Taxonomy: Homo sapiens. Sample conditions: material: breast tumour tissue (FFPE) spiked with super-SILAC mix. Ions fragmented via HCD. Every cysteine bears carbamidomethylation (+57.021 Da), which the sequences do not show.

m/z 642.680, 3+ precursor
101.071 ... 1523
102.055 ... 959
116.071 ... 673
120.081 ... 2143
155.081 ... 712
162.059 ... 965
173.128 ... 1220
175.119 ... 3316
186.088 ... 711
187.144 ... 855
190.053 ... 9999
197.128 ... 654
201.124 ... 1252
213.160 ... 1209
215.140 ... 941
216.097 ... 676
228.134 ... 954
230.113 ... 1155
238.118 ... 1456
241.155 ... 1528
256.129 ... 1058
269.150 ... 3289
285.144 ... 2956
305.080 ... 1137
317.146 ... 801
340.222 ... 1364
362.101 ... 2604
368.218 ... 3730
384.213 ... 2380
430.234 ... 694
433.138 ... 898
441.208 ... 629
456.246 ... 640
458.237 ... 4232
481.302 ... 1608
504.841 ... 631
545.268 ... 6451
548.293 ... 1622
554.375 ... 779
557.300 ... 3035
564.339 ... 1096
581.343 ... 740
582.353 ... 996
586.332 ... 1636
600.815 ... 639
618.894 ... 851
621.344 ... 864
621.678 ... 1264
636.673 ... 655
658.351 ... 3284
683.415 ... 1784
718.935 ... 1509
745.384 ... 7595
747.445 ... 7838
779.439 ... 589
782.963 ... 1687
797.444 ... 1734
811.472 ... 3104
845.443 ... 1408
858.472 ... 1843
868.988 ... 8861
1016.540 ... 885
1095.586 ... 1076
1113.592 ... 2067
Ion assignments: 102.055 (Imm-E), 162.059 (a1), 175.119 (y1), 186.088 (internal-GAG), 190.053 (b1), 305.080 (b2), 362.101 (b3), 433.138 (b4), 504.841 (y9++), 554.375 (y10++), 618.894 (y11++), 621.344 (precursor-CH4SO+++), 621.678 (precursor-CH4SO+++ isotope), 636.673 (precursor-H2O+++), 683.415 (y12++), 718.935 (y13++), 747.445 (y14++), 782.963 (y15++), 811.472 (y16++), 868.988 (y17++)
Peptide matches:
1. [Acetyl]-M[Oxidation]DGAGAEEVLAPLRLAVR: almost certain, 99%
Theoretical neutral mass: 1925.0040 Da
Protein match: Glycine--tRNA ligase (GARS1, P41250)
Residues: 55-72
Protein's organism: Homo sapiens
Residues whose order the peaks leave open: L10-V17